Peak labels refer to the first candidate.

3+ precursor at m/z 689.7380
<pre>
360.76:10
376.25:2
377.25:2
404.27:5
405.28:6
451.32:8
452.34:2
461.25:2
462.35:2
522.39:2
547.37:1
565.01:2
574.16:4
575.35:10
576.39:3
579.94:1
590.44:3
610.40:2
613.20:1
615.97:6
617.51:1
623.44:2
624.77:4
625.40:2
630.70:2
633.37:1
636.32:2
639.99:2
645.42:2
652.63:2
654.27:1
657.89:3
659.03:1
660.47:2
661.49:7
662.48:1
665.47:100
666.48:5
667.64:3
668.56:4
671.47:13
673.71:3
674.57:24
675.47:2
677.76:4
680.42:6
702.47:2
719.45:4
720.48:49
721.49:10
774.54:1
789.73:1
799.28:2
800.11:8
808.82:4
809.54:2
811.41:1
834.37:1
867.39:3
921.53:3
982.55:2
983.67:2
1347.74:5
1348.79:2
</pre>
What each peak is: 451.32: y1, 522.39: y2, 623.44: y3, 720.48: y4, 360.76: y4++, 921.53: b5, 624.77: b8++, 1347.74: b9, 674.57: b9++, 615.97: b8-H2O++, 665.47: b9-H2O++, 800.11: b12-H2O++, 452.34: y1 isotope, 721.49: y4 isotope, 1348.79: b9 isotope
Candidates:
  (+304.21)-IEVQFPETVPTAK(+304.21) (confidence 0.99)
Modifications: a TMTpro tag on the N-terminus and a TMTpro tag on K13; Elemental formula: C83[13C]14H157N17[15N]4O27; Theoretical neutral mass: 2066.1909 Da; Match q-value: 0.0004

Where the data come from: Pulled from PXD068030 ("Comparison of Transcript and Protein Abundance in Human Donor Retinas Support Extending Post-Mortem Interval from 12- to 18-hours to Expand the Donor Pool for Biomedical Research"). organism=Homo sapiens. Protease for the digest: trypsin. The fragmentation method was CID, and the measurements were made on Orbitrap Eclipse. MS2 resolution: low (0.5 m/z tolerance).